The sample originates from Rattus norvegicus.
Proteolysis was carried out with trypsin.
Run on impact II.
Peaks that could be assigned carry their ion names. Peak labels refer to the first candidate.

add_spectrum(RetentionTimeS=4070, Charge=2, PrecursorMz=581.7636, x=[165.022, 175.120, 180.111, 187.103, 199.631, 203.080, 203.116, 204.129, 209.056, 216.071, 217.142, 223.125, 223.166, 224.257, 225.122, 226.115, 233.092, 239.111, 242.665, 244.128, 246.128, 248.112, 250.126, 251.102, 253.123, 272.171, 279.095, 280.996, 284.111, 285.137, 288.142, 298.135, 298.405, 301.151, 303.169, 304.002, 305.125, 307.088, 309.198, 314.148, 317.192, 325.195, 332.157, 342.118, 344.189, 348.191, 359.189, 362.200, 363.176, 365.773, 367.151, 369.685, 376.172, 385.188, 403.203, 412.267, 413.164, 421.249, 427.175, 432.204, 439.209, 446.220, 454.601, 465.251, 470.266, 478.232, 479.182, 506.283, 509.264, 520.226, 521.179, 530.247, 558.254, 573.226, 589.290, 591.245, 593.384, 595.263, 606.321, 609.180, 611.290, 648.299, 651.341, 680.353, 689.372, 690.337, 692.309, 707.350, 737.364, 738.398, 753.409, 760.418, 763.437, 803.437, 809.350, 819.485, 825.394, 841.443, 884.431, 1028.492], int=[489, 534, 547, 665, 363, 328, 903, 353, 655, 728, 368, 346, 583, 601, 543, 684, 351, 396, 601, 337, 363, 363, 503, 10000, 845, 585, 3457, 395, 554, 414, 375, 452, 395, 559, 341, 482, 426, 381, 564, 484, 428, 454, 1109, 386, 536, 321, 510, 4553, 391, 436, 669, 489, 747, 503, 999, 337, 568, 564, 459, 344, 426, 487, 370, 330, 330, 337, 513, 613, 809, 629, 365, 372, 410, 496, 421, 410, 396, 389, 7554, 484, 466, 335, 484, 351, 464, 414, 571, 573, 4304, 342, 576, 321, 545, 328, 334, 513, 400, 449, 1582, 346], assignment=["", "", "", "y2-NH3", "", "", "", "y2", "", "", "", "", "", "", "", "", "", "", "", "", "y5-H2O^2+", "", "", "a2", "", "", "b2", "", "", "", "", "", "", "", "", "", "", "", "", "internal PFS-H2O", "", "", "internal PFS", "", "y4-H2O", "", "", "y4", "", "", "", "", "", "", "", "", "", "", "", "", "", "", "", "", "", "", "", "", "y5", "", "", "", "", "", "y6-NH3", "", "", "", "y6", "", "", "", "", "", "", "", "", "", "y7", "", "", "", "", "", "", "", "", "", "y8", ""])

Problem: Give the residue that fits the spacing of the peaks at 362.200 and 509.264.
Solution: The step is 147.064; phenylalanine (F) has residue mass 147.068 and matches it.

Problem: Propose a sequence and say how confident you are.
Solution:
- DYFMPFSAGK	99%